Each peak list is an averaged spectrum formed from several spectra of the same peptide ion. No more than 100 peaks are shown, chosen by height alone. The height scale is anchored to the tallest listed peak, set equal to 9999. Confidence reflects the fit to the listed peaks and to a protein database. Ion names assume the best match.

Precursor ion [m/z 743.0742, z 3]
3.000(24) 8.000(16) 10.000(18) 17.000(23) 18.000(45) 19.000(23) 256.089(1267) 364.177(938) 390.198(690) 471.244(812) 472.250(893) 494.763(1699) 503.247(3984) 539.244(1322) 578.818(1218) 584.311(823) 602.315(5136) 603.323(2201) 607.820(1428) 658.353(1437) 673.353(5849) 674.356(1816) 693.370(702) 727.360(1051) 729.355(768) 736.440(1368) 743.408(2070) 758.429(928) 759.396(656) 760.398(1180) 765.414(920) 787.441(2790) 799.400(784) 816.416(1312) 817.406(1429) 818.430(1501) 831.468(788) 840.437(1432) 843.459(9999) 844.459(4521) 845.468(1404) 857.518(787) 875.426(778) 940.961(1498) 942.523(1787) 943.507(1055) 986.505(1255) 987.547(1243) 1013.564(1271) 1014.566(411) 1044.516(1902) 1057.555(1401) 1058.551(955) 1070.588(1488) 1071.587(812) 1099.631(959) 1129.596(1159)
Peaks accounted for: y5 (503.247), y6 +V (602.315), y7 +A (673.353), y9 +GL (843.459), y10 +V (942.523), y11 +A (1013.564), y12 +G (1070.588), b8 (727.360), b9 +I (840.437), b11 +FG (1044.516), y6-18 (584.311), b6-18 (539.244), y6 isotope (603.323), y7 isotope (674.356), y9 isotope (844.459), y9 2nd isotope (845.468), y11 isotope (1014.566), y12 isotope (1071.587)
Ranked matches:
1. VEPGSSVAIFGLGAVGLAVAEGAR, probability 0.90
Molecular formula: C99H163N27O31 | Residues the ladder does not order: V1-A8, F10-G11, G16-L17, A20-R24

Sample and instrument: This sample is of Zea mays origin. Precursor fragmentation: CID.